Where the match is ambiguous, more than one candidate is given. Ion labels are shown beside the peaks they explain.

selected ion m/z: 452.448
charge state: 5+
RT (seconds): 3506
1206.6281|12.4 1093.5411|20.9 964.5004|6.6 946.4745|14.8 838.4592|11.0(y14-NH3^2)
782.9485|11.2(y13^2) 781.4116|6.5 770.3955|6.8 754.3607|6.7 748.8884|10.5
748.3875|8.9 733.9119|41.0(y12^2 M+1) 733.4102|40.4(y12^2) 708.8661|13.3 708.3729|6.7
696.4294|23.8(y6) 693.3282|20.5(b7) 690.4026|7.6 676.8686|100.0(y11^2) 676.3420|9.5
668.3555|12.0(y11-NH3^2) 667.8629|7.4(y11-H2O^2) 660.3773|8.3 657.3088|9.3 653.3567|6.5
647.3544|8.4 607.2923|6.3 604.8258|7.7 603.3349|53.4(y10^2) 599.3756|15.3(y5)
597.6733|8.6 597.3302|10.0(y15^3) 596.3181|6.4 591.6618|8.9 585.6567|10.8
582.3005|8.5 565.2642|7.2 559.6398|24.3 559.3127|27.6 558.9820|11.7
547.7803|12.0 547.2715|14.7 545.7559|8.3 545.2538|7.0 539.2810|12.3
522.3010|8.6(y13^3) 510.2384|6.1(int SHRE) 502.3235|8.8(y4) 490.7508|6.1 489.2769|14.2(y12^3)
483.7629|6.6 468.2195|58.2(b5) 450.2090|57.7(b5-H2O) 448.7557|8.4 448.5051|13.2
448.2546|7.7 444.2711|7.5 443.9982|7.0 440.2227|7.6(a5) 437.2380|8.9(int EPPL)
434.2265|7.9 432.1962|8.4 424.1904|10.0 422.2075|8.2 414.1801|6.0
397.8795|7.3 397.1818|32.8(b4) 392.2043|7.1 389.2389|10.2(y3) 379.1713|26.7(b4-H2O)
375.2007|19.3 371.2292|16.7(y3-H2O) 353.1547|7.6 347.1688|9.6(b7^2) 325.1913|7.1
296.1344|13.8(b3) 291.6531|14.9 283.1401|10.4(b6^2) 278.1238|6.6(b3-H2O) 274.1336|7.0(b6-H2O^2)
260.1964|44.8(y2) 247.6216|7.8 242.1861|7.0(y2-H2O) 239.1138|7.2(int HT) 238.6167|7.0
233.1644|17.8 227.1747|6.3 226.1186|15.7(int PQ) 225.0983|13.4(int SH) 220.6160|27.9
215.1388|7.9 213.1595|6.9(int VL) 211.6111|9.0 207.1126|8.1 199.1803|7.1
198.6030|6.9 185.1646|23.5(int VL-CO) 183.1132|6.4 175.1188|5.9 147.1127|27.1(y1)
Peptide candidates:
* ASHTAPQVLFSHREPPLELK isolated at M+1 [highly likely]
Modified residues: none | Elemental formula: C102H161N29O29 | Share of listed intensity explained: 56% | Organism: Homo sapiens | Order taken from the database: A1-H3, S11-E14

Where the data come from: The specimen is from Homo sapiens. Experimental condition: strain: NB4; material: cells; medium: RPMI-1640; method: label-free nanoLC-MS/MS, Q Exactive, Top10 HCD. For digestion, trypsin was used. Precursors were fragmented using HCD.